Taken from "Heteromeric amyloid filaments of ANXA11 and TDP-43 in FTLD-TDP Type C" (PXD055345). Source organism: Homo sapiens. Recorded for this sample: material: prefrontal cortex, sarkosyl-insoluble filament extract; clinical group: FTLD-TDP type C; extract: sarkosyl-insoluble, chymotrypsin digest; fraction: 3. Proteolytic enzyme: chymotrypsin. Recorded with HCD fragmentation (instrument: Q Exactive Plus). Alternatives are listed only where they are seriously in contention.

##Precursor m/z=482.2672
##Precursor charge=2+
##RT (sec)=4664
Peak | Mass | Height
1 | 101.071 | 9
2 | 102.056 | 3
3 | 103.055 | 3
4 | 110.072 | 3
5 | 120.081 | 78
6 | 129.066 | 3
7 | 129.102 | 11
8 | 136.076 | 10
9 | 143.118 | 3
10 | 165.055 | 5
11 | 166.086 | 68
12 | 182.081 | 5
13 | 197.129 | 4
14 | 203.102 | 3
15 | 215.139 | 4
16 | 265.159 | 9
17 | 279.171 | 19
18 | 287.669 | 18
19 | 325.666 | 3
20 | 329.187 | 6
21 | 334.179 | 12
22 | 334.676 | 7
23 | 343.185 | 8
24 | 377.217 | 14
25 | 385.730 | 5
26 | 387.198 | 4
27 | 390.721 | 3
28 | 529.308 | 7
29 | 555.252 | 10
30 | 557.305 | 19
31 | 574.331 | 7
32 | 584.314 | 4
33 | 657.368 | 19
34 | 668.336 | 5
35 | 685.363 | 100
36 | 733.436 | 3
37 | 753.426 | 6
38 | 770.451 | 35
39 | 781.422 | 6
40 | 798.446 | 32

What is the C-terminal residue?
Phenylalanine, i.e. F.

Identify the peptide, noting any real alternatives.
TERGLQLF
How sure: confident

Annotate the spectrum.
- y1, 166.086
- y2, 279.171
- y6, 733.436
- b3, 387.198
- b5, 557.305
- b6, 685.363
- b6 2+, 343.185
- b7, 798.446
- b6-NH3, 668.336
- b6-H2O 2+, 334.179
- b7-NH3, 781.422
- b7-H2O 2+, 390.721
- a2, 203.102
- a5, 529.308
- a6, 657.368
- a7, 770.451
- imm. Q, 101.071
- imm. E, 102.056
- imm. F, 120.081

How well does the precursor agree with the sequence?
theoretical_mz=482.2665; error=+1.4 ppm.

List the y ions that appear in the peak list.
y1, y2 and y6.

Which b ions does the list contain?
b3, b5, b6 and b7.